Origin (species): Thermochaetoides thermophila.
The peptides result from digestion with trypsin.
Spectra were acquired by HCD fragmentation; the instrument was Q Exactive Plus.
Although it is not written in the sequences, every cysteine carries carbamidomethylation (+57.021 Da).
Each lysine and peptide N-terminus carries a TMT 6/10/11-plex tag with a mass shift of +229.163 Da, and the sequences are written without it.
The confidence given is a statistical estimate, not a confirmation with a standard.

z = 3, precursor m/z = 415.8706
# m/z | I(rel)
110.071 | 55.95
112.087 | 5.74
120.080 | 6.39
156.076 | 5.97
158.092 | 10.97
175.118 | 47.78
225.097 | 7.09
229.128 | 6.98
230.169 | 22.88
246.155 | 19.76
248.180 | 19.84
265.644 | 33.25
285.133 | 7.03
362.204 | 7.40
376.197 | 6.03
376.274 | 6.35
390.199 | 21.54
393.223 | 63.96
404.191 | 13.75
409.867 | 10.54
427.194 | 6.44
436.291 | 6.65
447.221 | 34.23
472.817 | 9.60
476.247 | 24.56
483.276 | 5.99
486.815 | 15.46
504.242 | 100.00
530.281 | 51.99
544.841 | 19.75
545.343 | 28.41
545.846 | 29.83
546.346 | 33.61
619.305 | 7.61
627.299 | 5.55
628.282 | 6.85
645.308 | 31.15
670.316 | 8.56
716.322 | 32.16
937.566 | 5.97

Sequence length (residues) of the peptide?
9 amino acid residues.

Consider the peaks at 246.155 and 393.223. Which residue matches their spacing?
Gap of 147.068 observed, consistent with residue mass 147.068 for phenylalanine (F).

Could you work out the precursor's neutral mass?
Take the m/z, subtract 1.00728, multiply what remains by 3, and you get 1244.590 Da.

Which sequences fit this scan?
{"CGGPN(deam)HFAR": "very strong, 99%"}

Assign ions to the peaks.
y1 175.118
y2 246.155
y3 393.223
y4 530.281
y4++ 265.644
y5 645.308
b1 390.199
b2 447.221
b3 504.242
b5 716.322
b6++ 427.194
y1-NH3 158.092
y2-NH3 229.128
y3-NH3 376.197
y5-NH3 628.282
a1 362.204
a3 476.247
p-H2O+++ 409.867
int. HF 285.133
imm(H) 110.071
imm(R-NH3) 112.087
imm(F) 120.080
tag ion 230.169

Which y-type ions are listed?
y1, y2, y3, y4 and y5.

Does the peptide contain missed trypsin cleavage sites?
No missed sites.